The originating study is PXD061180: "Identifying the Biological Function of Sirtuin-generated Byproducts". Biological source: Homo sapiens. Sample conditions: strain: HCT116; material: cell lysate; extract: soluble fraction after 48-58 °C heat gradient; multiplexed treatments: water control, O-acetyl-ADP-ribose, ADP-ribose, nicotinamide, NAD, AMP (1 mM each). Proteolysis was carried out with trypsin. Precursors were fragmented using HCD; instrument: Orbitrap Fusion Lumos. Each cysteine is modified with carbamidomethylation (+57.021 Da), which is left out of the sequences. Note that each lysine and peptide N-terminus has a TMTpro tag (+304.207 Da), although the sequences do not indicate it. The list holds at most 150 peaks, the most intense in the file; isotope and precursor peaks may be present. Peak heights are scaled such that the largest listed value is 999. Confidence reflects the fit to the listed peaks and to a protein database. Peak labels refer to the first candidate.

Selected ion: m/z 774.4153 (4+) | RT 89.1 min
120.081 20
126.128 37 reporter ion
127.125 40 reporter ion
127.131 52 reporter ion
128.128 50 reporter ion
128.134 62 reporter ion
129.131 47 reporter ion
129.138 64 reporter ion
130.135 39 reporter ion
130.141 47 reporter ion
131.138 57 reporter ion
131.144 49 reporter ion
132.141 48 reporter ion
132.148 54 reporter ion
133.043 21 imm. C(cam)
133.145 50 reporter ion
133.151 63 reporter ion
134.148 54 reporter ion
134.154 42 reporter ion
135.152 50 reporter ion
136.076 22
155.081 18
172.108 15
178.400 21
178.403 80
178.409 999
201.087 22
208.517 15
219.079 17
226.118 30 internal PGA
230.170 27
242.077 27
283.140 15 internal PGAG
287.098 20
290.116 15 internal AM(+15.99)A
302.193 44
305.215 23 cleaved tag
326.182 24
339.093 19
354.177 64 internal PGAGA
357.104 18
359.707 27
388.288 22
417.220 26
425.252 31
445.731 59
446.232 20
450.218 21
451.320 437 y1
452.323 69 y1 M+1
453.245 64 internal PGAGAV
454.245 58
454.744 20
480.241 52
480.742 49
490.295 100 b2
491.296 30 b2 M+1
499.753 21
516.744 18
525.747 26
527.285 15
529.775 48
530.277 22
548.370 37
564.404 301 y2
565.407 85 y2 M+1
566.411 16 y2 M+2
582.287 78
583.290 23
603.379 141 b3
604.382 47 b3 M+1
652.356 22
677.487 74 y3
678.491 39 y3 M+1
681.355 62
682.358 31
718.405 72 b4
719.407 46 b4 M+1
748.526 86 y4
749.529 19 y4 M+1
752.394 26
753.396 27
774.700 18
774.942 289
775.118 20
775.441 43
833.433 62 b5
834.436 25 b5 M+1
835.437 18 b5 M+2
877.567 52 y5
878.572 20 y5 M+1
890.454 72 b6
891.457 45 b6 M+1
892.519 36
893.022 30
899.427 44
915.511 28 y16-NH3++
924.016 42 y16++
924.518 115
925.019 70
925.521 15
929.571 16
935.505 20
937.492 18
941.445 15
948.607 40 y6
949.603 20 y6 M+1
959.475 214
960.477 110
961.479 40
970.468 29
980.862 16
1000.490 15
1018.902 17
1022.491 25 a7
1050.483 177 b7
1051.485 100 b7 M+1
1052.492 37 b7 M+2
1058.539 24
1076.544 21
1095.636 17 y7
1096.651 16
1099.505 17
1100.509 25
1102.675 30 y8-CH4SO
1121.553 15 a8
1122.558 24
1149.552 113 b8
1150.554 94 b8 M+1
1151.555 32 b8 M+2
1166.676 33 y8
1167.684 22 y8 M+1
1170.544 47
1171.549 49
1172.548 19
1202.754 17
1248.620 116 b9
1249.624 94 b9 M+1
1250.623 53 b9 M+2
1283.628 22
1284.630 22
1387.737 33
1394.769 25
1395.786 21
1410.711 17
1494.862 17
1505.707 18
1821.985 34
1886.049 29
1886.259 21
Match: NAIDDGCVVPGAGAVEVAM(+15.99)AEALIK
Conf.: confident
Mods: oxidation on M19 | Monoisotopic mass: 3093.6336 Da | Error: -0.5 ppm | Bond coverage: 16 of 24 | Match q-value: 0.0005 | Protein: T-complex protein 1 subunit zeta (CCT6A, P40227) | Position in protein: 400-424 | Residues the ladder does not order: N1-A2, P10-V17